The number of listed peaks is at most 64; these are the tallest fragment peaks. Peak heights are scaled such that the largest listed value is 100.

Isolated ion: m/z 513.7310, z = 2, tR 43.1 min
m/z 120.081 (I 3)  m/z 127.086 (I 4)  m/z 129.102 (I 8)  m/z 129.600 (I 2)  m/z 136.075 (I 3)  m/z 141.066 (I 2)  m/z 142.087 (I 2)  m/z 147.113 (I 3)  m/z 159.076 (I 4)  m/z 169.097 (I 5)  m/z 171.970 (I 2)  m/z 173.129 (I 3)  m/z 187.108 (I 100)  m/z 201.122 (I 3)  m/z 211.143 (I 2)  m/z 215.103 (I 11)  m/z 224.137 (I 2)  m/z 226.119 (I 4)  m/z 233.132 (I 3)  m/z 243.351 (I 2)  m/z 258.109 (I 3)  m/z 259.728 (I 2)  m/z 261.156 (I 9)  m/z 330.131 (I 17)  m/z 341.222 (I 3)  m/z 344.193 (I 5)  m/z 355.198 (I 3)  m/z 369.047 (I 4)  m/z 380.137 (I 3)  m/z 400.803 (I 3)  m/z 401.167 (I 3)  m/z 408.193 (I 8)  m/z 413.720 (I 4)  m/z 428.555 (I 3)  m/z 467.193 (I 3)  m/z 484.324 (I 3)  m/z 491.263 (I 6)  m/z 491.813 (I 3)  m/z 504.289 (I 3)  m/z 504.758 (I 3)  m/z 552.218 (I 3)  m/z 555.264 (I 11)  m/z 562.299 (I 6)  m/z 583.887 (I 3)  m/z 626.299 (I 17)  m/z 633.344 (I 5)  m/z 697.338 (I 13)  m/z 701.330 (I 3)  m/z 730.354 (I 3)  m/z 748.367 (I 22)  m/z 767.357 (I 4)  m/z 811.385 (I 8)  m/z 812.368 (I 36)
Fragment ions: 147.11 -> y(1) | 261.16 -> y(2) | 408.19 -> y(3) | 555.26 -> y(4) | 626.30 -> y(5) | 697.34 -> y(6) | 812.37 -> y(7) | 215.10 -> b(2) | 330.13 -> b(3) | 401.17 -> b(4) | 129.10 -> y(1)-H2O | 344.19 -> y(3)-CH4SO | 491.26 -> y(4)-CH4SO | 562.30 -> y(5)-CH4SO | 748.37 -> y(7)-CH4SO | 187.11 -> a(2) | 258.11 -> internal-DAA | 120.08 -> F immonium
Sequence: DVDAAFM[Oxidation]NK
Conf.: very likely
Mods: oxidation on M7
Elemental formula: C43H67N11O16S
Calculated monoisotopic mass: 1025.4488 Da
Precursor error: -1.3 ppm
Share of listed intensity explained: 71%
Bonds covered: 7 of 8
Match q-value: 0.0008
Observed mass: 1025.447 Da
Order taken from the database: D1-V2

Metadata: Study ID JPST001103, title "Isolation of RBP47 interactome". The sample was sourced from Arabidopsis thaliana. Sample conditions: material: leaf; extract: anti-GFP immunoprecipitate, on-bead tryptic digest. The digestion used trypsin. Tandem mass spectra were obtained on LTQ Orbitrap.